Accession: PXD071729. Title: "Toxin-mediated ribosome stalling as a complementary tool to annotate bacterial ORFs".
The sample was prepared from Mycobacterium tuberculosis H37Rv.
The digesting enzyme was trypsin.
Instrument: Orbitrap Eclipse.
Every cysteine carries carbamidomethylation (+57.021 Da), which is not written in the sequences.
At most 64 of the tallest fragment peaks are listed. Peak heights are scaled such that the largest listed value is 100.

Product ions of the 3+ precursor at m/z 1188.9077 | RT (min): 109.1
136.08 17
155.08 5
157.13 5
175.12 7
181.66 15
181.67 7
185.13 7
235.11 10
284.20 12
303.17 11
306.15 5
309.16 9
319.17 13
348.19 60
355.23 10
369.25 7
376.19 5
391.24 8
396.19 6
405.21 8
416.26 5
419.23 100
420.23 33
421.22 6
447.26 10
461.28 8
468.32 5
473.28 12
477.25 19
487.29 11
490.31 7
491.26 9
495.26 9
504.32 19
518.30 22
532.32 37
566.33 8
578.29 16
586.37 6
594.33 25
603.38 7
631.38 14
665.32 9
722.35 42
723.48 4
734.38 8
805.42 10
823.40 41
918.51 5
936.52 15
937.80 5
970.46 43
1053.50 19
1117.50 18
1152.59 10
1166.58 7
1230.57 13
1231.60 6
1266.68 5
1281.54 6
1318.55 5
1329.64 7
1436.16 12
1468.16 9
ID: ALYAIVPGPGSVVGTAITDNCDYLM(+15.99)FTGSSATGSR
ID confidence: probable
Alternatives: nothing close
Modifications: oxidation on M25; Calculated mass: 3563.6912 Da; Precursor mass error: +2.8 ppm; Cleavages seen: 16 of 34; Source protein: Putative succinate-semialdehyde dehydrogenase [NADP(+)] 2 (gabD2, P9WNX7); Protein's organism: Mycobacterium tuberculosis; Precursor neutral mass: 3563.701 Da
Marked peaks: 136.08 imm Y | 155.08 internal PG | 157.13 a2 | 175.12 y1 | 185.13 b2 | 235.11 internal YA | 284.20 internal AIV | 306.15 internal FTG | 309.16 internal PGPG | 319.17 y3 | 348.19 b3 | 391.24 a4 | 396.19 internal PGPGS | 419.23 b4 | 420.23 y4 | 447.26 internal YAIV | 461.28 internal LYAI | 491.26 y5 | 495.26 internal PGPGSV | 504.32 a5 | 532.32 b5 | 578.29 y6 | 631.38 b6 | 665.32 y7 | 722.35 y8 | 823.40 y9 | 970.46 y10 | 1053.50 y11-CH4SO | 1117.50 y11 | 1166.58 y12-CH4SO | 1230.57 y12